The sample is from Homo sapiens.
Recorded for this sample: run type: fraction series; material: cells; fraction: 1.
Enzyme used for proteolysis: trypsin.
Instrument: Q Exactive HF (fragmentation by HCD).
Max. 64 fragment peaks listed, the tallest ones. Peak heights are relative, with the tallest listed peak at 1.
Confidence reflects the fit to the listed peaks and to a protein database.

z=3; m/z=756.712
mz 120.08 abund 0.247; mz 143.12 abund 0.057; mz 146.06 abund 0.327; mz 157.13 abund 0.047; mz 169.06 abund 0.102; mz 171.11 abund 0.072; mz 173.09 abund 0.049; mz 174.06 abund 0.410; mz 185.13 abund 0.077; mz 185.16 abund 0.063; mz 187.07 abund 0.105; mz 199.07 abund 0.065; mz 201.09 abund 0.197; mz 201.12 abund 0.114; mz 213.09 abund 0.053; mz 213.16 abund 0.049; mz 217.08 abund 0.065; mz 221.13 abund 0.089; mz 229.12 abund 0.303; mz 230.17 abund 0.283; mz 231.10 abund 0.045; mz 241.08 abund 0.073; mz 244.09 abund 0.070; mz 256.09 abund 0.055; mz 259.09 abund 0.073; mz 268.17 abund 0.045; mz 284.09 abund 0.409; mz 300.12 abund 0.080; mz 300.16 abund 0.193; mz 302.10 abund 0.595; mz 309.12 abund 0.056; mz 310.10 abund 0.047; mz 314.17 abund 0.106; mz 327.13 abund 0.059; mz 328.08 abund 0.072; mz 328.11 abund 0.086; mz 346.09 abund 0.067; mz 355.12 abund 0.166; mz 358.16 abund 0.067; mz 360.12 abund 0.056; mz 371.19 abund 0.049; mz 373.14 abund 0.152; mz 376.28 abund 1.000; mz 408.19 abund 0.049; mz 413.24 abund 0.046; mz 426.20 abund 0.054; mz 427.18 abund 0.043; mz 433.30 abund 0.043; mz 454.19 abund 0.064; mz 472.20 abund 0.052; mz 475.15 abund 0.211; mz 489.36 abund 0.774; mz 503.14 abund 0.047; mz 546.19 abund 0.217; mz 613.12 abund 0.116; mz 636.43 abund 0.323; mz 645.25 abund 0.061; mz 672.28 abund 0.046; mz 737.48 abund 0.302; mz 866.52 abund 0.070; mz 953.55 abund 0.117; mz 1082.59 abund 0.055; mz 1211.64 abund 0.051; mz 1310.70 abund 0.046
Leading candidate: [+42.0106]-MEGDAVEAIVEESETFIK[+229.1629], high, 99%
Formula: C96[13C]4H159N20[15N]O36S | Backbone bonds with an ion: 14 of 17 | Source protein: Transcriptional repressor CTCF (CTCF, P49711) | Protein positions: 1-18 | Species: Homo sapiens | Neutral mass: 2267.114 Da
What each peak is:
- imm F, 120.08
- internal-AV-CO, 143.12
- a1, 146.06
- internal-AI-CO, 157.13
- internal-EG-H2O, 169.06
- internal-AV, 171.11
- internal-EA-CO, 173.09
- b1, 174.06
- internal-AI, 185.13
- internal-IV-CO, 185.16
- internal-EG, 187.07
- internal-ES-H2O, 199.07
- internal-EA, 201.09
- internal-VE-CO, 201.12
- internal-ET-H2O, 213.09
- internal-IV, 213.16
- internal-ES, 217.08
- internal-VE, 229.12
- cleaved tag, 230.17
- internal-ET, 231.10
- internal-EE-H2O, 241.08
- internal-GDA, 244.09
- internal-EE, 259.09
- internal-EGD-H2O, 284.09
- internal-AVE, 300.16
- internal-EGD, 302.10
- internal-EAI, 314.17
- internal-VEE, 358.16
- b3, 360.12
- internal-AVEA, 371.19
- internal-EGDA, 373.14
- y1, 376.28
- internal-VEAI, 413.24
- b4, 475.15
- y2, 489.36
- b5, 546.19
- y3, 636.43
- b6, 645.25
- y4, 737.48
- y5, 866.52
- y6, 953.55
- y7, 1082.59
- y8, 1211.64
- y9, 1310.70